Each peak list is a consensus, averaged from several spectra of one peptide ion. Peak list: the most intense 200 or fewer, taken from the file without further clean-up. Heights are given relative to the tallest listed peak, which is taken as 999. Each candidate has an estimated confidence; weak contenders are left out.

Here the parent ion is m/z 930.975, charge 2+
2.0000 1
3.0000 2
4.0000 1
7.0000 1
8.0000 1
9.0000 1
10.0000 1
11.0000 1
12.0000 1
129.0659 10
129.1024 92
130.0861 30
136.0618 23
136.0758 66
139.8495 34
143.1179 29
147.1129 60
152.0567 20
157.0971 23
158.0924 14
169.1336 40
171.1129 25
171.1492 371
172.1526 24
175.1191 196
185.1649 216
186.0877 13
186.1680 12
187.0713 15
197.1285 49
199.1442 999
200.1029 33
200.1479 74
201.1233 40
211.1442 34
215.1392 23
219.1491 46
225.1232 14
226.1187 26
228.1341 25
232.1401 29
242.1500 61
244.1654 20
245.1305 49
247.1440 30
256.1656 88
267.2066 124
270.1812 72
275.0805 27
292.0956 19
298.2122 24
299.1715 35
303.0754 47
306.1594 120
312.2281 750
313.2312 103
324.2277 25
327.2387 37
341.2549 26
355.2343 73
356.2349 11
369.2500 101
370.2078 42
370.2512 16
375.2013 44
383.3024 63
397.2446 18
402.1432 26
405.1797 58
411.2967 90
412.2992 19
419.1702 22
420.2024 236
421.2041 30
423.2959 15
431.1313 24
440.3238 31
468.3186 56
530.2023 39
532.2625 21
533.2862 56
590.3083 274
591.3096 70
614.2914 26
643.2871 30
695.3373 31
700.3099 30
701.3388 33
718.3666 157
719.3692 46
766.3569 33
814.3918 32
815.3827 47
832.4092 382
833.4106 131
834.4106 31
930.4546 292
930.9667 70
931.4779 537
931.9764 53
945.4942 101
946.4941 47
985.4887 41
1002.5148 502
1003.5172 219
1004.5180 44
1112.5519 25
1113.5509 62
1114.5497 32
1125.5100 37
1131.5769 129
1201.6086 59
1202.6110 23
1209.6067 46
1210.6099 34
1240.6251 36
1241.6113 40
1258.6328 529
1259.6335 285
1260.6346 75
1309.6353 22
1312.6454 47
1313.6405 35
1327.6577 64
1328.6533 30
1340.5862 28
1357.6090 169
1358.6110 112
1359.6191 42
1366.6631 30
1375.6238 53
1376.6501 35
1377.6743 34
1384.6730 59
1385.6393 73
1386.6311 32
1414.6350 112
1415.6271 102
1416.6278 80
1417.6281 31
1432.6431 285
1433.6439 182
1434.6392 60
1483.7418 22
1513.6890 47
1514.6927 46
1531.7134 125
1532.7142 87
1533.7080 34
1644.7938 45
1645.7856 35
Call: VVIVGC(+31.99)GAQGLNQGLNMR
Confidence: 0.99
Mods: dioxidation on C6
Elemental formula: C76H133N25O25S2
Theoretical neutral mass: 1859.9346 Da
Explained intensity: 58%
Organism: Escherichia coli
Stretches of unproven order: A8-Q9
Fragment ions: [(175.1191, "y1"), (306.1594, "y2"), (420.2024, "y3"), (533.2862, "y4"), (590.3083, "y5"), (718.3666, "y6"), (832.4092, "y7"), (945.4942, "y8"), (1002.5148, "y9"), (1201.6086, "y11"), (1258.6328, "y12"), (199.1442, "b2"), (312.2281, "b3"), (411.2967, "b4"), (468.3186, "b5"), (158.0924, "y1-NH3"), (701.3388, "y6-NH3"), (815.3827, "y7-NH3"), (985.4887, "y9-NH3"), (1113.5509, "y10-NH3"), (1241.6113, "y12-NH3"), (171.1492, "a2"), (383.3024, "a4"), (440.3238, "a5"), (930.9667, "precursor²⁺"), (129.0659, "internal GA"), (129.1024, "internal VG-CO"), (143.1179, "internal GL-CO"), (157.0971, "internal VG"), (171.1129, "internal GL"), (186.0877, "internal QG"), (200.1029, "internal AQ"), (228.1341, "internal LN"), (270.1812, "internal IVG"), (292.0956, "internal VGC(+31.99)"), (299.1715, "internal QGL"), (369.2500, "internal VIVG"), (370.2078, "internal AQGL"), (405.1797, "internal IVGC(+31.99)"), (172.1526, "a2 iso1"), (200.1479, "b2 iso1"), (313.2312, "b3 iso1"), (370.2512, "internal VIVG iso1"), (412.2992, "b4 iso1"), (421.2041, "y3 iso1"), (591.3096, "y5 iso1"), (719.3692, "y6 iso1"), (833.4106, "y7 iso1"), (834.4106, "y7 iso2"), (946.4941, "y8 iso1"), (1003.5172, "y9 iso1"), (1004.5180, "y9 iso2"), (1114.5497, "y10-NH3 iso1"), (1202.6110, "y11 iso1"), (1259.6335, "y12 iso1"), (1260.6346, "y12 iso2")]

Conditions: The sample derives from Escherichia coli. Method used for fragmentation: HCD.